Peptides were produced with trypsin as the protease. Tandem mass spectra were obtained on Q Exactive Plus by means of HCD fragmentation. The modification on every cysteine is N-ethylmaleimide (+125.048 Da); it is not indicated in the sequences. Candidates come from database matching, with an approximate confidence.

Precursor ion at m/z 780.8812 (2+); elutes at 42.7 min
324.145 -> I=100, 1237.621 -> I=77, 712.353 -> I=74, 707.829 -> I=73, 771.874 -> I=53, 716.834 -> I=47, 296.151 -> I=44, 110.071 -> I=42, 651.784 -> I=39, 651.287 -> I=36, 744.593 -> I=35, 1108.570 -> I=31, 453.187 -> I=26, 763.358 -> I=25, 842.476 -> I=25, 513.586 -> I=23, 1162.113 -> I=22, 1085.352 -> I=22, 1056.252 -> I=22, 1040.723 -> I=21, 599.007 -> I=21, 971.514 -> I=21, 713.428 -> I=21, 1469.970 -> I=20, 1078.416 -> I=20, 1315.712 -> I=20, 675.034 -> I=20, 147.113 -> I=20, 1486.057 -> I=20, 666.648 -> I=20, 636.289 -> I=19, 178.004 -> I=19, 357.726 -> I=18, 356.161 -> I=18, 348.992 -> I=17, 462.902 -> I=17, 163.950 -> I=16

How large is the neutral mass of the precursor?
1559.748 Da, where the mass equals 2 times (m/z − 1.00728).

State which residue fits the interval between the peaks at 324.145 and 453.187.
A gap of 129.042 fits glutamate (E), residue mass 129.043.

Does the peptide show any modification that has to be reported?
No, there is none to report.

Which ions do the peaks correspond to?
147.113 y1 +K; 713.428 y6; 842.476 y7 +E; 971.514 y8 +E; 1108.570 y9 +H; 1237.621 y10 +E; 712.353 y11²⁺ +W; 324.145 b2 +HW; 453.187 b3 +E; 651.287 b10²⁺; 707.829 b11²⁺ +I; 296.151 a2; 771.874 prec-H2O²⁺; 110.071 immonium H; 651.784 b10²⁺ isotope

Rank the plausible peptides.
* HWEHEERPEAIK: 0.99